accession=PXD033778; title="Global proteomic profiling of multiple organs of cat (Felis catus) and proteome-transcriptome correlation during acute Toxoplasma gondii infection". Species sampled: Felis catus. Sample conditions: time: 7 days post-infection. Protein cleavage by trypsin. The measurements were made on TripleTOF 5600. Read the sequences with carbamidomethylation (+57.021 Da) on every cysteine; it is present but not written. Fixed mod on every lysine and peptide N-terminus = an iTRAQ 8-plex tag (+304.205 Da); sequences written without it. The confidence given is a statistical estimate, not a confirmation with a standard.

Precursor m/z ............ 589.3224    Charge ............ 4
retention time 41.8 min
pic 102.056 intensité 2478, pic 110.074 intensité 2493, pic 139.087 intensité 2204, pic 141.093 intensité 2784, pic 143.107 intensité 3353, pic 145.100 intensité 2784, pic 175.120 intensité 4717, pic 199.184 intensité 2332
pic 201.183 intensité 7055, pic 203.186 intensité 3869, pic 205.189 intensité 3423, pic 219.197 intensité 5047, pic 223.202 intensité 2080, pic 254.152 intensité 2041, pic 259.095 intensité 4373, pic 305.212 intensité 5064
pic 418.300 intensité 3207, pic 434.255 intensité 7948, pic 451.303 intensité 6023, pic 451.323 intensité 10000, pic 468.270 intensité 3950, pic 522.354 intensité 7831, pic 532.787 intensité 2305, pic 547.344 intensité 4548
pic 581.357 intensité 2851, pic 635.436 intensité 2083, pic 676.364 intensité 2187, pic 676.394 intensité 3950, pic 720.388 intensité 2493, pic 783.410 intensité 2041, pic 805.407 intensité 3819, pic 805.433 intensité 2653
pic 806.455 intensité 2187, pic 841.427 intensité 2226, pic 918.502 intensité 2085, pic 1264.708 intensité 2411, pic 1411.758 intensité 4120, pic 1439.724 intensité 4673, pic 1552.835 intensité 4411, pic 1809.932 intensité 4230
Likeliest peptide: ELEELTASLFEEAHK
Match confidence: probable
Mods: only the fixed ones
Molecular formula: C91[13C]14H168N24[15N]2O34
Calculated monoisotopic mass: 2353.2627 Da
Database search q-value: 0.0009
Order taken from the database: T6-A7, S8-L9, F10-H14
Annotated peaks: {"102.056": "imm. E", "110.074": "imm. H", "434.255": "b1", "451.323": "y1", "532.787": "y6++", "547.344": "b2", "676.394": "b3", "805.433": "b4", "918.502": "b5", "1264.708": "y8"}